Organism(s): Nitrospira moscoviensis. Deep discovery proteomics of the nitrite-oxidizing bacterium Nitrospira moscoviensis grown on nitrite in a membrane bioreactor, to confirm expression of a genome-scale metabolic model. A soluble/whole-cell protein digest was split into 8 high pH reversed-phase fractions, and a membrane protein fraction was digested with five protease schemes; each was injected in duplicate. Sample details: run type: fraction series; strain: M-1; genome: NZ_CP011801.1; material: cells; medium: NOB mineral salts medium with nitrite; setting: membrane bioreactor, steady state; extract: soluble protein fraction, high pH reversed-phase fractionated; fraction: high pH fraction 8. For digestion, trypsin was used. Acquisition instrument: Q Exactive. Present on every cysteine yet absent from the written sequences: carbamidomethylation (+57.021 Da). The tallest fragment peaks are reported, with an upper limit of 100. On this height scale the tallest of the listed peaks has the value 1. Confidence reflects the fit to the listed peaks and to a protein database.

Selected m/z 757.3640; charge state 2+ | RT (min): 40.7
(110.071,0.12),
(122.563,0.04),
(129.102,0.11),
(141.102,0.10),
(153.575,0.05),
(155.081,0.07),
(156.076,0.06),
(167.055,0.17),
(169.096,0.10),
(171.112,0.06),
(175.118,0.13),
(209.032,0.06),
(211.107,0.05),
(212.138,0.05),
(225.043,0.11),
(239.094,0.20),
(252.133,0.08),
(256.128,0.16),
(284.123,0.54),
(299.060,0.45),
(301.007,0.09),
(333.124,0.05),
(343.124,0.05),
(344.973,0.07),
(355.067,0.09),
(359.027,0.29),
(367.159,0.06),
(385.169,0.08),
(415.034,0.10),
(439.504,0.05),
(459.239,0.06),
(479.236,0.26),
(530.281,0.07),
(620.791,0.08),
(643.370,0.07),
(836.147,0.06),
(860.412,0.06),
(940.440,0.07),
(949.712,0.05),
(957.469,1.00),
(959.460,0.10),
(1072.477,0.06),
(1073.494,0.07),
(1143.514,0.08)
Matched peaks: 957.469 (y8), 284.123 (PAD internal), 479.236 (y8^2), 256.128 (b3-H2O), 175.118 (y1), 110.071 (imm. H), 385.169 (TPAD internal), 620.791 (y11^2), 1143.514 (y10), 643.370 (y5), 530.281 (y4), 940.440 (y8-NH3), 155.081 (b2-H2O), 1072.477 (y9), 459.239 (y3), 860.412 (y7)
Candidates, best first:
1. ATTPADPGCLAFHR - very strong, 99%
Mods: only the fixed ones
Chemical formula: C65H100N20O20S
Theoretical neutral mass: 1512.7143 Da
Mass error: -0.6 ppm
Bonds covered: 9 of 13
Protein match: Putative Phosphotransferase (NITMOv2_3741, A0A0K2GHM3)
Residues: 160-173
Measured neutral mass: 1512.713 Da
Order not fixed by the main ion series: A1-T3, G8-C9, F12-H13